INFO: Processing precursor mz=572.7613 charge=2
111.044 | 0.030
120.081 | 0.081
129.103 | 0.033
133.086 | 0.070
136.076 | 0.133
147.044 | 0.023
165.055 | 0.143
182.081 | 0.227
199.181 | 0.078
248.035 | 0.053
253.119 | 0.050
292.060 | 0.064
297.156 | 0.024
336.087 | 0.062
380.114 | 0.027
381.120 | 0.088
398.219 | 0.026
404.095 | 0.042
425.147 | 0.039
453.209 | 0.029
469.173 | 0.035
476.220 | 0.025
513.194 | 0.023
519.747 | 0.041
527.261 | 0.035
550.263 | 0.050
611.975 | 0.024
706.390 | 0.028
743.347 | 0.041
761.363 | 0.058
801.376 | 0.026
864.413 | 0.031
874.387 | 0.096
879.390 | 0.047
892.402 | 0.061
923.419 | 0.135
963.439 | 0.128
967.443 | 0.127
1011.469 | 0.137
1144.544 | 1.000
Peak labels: 182.08 = y1, 136.08 = imm Y, 963.44 = b8, 874.39 = b7-H2O, 120.08 = imm F, 892.40 = b7, 761.36 = b6, 253.12 = y2, 743.35 = b6-H2O, 527.26 = b4, 864.41 = a7, 398.22 = b3
Plausible peptides:
- FLHEFSMAY (99%)
Mods: none; Intensity explained: 28%; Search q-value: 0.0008; Organism: Homo sapiens; Precursor neutral mass: 1143.508 Da; Order not fixed by the main ion series: F1-H3, F5-S6

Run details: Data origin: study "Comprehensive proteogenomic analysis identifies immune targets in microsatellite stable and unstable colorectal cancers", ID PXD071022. Species of origin: Homo sapiens. Sample conditions: material: primary tumor tissue (colon); clinical group: colorectal adenocarcinoma; extract: HLA class I peptides (W6/32 immunoprecipitation). A protease was not used on the sample before the peptides were measured. The spectra were recorded on Orbitrap Ascend.